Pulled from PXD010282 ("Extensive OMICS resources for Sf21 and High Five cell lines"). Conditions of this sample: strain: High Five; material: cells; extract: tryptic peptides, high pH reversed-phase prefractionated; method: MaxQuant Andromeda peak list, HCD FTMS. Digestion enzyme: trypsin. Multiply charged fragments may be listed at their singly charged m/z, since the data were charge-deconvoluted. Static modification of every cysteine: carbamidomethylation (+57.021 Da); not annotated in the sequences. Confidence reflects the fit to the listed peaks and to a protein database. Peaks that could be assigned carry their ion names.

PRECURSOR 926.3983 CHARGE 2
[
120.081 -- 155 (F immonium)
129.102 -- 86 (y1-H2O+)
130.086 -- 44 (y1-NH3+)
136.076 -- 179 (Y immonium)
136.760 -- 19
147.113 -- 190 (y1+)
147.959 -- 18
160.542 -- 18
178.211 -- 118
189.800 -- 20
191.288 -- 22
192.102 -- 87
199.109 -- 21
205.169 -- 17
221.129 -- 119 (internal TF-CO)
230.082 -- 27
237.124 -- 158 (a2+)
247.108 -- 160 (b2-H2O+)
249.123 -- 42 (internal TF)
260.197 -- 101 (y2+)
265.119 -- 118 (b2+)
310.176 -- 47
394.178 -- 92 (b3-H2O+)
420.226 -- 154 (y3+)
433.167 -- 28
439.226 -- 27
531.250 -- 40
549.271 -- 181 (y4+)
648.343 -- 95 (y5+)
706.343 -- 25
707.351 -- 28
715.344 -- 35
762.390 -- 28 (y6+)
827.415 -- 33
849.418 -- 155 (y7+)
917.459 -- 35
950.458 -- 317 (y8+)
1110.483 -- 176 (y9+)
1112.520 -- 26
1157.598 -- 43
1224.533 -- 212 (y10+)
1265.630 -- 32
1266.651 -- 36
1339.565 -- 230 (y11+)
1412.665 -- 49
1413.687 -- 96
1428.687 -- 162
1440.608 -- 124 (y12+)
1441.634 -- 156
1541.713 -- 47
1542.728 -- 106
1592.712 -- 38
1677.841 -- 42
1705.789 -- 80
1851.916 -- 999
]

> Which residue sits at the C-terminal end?
Lysine (K)

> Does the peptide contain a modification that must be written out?
None to report.

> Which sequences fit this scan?
YTFTDNCTSNVECIK
Confidence: almost certain

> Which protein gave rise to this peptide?
E3 ubiquitin-protein ligase (LOC113494342, A0A7E5VJS4, Trichoplusia ni), residues 285 to 299.

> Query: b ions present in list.
b2.